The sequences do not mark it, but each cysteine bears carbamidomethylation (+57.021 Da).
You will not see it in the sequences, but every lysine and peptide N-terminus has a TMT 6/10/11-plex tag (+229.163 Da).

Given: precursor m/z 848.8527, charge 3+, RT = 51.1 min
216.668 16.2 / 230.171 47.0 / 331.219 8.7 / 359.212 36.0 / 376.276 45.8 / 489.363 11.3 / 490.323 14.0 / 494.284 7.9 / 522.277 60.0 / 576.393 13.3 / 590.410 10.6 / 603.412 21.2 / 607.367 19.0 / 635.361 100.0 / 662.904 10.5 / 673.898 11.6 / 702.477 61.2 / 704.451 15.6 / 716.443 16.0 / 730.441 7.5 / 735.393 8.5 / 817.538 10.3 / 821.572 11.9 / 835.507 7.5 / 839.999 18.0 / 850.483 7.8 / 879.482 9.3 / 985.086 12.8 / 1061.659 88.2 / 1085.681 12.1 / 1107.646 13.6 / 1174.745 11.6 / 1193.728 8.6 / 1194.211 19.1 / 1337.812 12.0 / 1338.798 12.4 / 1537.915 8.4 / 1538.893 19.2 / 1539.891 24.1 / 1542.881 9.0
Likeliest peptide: KEGGLGPLNIPLLADVTK with a sodium ion in place of a proton (+21.982 Da); the site is not settled (low)
Peak annotations: 230.171 whole tag; 376.276 y(1); 576.393 y(3); 673.898 b(9)^2; 704.451 y(11)-H2O^2; 730.441 b(10)^2; 835.507 b(12)^2; 985.086 b(15)^2; 1085.681 y(8); 1539.891 b(11)-NH3

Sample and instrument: Taxonomy: Rattus norvegicus. Sample details: material: adenohypophysis; multiplexed conditions: negative control and GnRH (gonadorelin) treated. Enzymatic digestion was performed using trypsin. Instrument: Q Exactive HF (fragmentation by HCD).